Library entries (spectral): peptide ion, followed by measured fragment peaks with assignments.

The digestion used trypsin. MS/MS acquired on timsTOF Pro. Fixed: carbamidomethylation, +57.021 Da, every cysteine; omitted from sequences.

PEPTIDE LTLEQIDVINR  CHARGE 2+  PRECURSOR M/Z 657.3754
237.096/2.10%
258.103/2.93%
258.110/2.93% [internal EQ]
289.166/2.26% [y2]
308.670/2.62% [y5^2+]
310.209/17.83% [b3-H2O]
317.142/2.23%
328.221/5.61% [b3]
344.182/3.97% [internal TLE]
357.172/2.75%
359.156/3.66%
371.192/9.19% [internal LEQ]
385.208/2.86%
402.244/17.69% [y3]
403.108/2.29%
413.271/2.80%
437.203/2.86%
439.253/3.87% [b4-H2O]
456.244/8.39% [internal QIDV]
457.263/6.98% [b4]
468.205/4.42%
472.237/6.18% [internal TLEQ]
474.291/2.18%
501.314/34.91% [y4]
534.731/2.47%
540.284/2.91%
550.812/2.99%
557.289/5.22%
557.337/3.14%
558.318/2.05%
567.281/2.47%
568.292/5.56% [b5-NH3]
571.230/2.05%
599.317/4.80% [y5-NH3]
600.829/5.09% [y10^2+]
616.339/67.29% [y5]
625.853/2.34%
626.326/2.23%
648.365/7.09% [p-H2O^2+]
654.041/2.55%
670.409/3.82%
698.365/2.62%
701.349/2.05%
712.405/2.00% [y6-NH3]
729.423/90.09% [y6]
739.407/1.97%
744.420/2.44%
813.441/9.01% [b7]
839.475/6.88% [y7-H2O]
840.462/16.10% [y7-NH3]
857.482/96.83% [y7]
857.507/5.11%
936.413/4.31%
941.514/2.31%
951.483/4.52%
968.506/13.94% [y8-H2O]
986.525/100.00% [y8]
1009.469/3.66%
1049.488/2.86%
1082.610/3.69%
1099.609/35.96% [y9]
1200.658/3.79% [y10]
1203.658/2.13%
1313.740/4.34% [p]
Est. probability: 99%